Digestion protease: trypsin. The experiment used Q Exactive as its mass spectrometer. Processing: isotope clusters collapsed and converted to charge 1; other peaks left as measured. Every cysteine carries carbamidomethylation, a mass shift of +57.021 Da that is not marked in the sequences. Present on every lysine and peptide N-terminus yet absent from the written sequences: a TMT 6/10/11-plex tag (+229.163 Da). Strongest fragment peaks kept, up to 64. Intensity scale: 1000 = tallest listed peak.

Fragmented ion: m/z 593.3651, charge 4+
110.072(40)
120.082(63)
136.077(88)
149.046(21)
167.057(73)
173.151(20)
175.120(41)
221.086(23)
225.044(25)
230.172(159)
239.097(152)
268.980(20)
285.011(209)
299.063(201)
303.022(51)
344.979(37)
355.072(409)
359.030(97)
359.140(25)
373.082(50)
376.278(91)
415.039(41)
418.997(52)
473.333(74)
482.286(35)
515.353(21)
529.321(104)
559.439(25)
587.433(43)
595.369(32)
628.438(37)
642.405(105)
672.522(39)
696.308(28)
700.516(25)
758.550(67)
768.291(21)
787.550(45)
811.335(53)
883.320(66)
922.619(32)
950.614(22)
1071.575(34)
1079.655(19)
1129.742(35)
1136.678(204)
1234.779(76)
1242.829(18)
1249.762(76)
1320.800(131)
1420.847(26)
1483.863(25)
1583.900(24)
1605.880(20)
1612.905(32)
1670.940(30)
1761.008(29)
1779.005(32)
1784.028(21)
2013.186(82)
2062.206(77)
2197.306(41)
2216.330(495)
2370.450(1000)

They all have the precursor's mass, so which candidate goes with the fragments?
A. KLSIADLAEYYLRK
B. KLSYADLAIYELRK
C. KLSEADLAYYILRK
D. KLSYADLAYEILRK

Answer: D (KLSYADLAYEILRK). b and y ions matched: 7 for A, 13 for B, 9 for C and 16 for D.

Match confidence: 99%
Fragment matches: 376.278 (y1), 758.550 (y4), 1234.779 (y8), 1420.847 (y10), 1583.900 (y11), 1670.940 (y12), 1784.028 (y13), 587.433 (b1), 700.516 (b2), 787.550 (b3), 950.614 (b4), 1136.678 (b6), 1249.762 (b7), 1320.800 (b8), 1483.863 (b9), 1612.905 (b10), 515.353 (y2-NH3), 628.438 (y3-NH3), 559.439 (a1), 672.522 (a2), 922.619 (a4), 2370.450 (precursor), 136.077 (Y immonium), 230.172 (intact tag)